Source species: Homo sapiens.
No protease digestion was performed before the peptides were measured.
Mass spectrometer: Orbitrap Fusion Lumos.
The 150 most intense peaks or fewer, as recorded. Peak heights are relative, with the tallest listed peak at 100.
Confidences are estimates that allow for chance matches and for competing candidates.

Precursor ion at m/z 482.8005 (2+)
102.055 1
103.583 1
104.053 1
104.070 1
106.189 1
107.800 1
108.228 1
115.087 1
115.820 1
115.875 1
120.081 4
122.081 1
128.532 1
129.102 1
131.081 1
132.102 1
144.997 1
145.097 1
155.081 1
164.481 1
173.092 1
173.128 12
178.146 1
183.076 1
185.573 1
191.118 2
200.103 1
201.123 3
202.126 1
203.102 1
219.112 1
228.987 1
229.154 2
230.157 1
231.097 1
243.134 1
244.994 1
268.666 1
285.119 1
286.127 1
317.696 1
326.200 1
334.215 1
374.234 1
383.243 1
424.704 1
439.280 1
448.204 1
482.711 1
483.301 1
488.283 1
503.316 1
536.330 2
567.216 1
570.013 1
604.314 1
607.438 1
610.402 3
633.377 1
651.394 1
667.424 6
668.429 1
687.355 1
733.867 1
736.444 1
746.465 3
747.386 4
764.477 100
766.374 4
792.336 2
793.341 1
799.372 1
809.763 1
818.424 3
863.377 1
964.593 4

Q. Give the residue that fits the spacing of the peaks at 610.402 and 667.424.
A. Here the gap is 57.022, a match for glycine (G) with its residue mass of 57.021.

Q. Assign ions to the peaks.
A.
132.102  y1+
155.081  internal-PG
173.128  a2+
201.123  b2+
202.126  b2+ 13C
229.154  y2+
230.157  y2+ 13C
334.215  y6++
439.280  y8++
536.330  internal-PGPRK
610.402  y5+
667.424  y6+
668.429  y6+ 13C
736.444  b7+
764.477  y7+
964.593  parent+

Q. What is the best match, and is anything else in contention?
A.
  SLPGPRKPL (0.99)